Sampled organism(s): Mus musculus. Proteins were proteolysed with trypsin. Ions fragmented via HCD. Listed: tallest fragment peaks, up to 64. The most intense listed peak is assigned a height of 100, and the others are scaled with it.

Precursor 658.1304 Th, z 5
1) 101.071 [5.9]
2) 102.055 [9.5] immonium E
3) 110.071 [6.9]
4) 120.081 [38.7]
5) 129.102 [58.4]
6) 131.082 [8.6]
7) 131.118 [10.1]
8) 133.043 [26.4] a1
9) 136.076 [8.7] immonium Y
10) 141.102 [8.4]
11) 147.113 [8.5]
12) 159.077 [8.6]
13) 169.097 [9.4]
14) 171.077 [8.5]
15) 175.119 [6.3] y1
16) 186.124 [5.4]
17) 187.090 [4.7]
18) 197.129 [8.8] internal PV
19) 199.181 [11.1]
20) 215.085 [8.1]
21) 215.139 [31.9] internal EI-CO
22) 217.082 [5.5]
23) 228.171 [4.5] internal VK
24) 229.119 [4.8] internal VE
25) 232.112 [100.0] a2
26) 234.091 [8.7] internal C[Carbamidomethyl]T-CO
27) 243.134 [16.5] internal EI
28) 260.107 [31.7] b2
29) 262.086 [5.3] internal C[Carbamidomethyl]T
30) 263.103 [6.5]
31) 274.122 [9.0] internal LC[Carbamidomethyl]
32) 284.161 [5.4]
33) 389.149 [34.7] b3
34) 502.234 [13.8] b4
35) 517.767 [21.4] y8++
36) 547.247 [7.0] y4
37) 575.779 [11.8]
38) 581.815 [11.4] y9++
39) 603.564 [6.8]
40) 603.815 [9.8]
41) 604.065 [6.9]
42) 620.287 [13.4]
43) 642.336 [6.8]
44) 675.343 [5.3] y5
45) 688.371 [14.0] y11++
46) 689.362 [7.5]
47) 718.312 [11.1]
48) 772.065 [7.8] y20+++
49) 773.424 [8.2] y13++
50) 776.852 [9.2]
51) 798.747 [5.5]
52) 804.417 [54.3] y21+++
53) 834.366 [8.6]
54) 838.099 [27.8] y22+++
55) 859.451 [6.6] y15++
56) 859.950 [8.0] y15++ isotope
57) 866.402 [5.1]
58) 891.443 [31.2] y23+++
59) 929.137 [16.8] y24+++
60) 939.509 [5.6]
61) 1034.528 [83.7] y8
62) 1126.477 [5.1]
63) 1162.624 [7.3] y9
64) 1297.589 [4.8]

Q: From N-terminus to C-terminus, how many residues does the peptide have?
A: Number of residues: 28.

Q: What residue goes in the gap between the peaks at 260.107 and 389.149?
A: The step is 129.042; glutamate (E) has residue mass 129.043 and matches it.

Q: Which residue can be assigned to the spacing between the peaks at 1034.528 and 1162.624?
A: The gap equals 128.096 and corresponds to lysine (K), which has a residue mass of 128.095.

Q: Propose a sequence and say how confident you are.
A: {"C[Carbamidomethyl]VEILC[Carbamidomethyl]TPPRVEN[Deamidated]GDGINVKPVYKENER": "high, 85%"}

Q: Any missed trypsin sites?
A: The number of missed sites is 2: after R10 and K24.